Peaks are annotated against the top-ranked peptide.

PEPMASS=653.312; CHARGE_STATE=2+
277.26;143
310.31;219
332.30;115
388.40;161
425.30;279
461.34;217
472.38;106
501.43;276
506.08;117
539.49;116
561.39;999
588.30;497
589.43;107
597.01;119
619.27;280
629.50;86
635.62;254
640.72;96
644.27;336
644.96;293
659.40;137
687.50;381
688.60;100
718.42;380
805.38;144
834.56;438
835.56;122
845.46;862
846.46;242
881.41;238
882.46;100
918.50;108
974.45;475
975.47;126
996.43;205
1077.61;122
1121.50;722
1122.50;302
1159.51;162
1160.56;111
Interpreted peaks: y2 (310.31), y3 (425.30), y4 (588.30), y5 (659.40), y6 (845.46), y7 (974.45), y8 (1121.50), y8^2 (561.39), b3 (332.30), b4 (461.34), b6 (718.42), b7 (881.41), b8 (996.43), b9 (1159.51), parent-H2O^2 (644.27), y4 M+1 (589.43), y6 M+1 (846.46), b7 M+1 (882.46), y7 M+1 (975.47), y8 M+1 (1122.50), b9 M+1 (1160.56)
What it could be:
#1 ALFEWAYDYK | 0.99
Formula: C65H84N12O17
Theoretical neutral mass: 1304.6077 Da
Share of listed intensity explained: 66%
Cleavages seen: 8 of 9
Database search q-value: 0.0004
Neutral mass: 1304.609 Da
Stretches of unproven order: A1-L2

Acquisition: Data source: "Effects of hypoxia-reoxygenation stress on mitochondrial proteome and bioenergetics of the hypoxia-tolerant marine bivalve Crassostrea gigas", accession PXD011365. Source species: Magallana gigas. Sample details: material: gill mitochondria; extract: phosphoprotein-enriched mitochondrial proteins. Digestion protease: trypsin. MS2 resolution: low (0.5 m/z tolerance).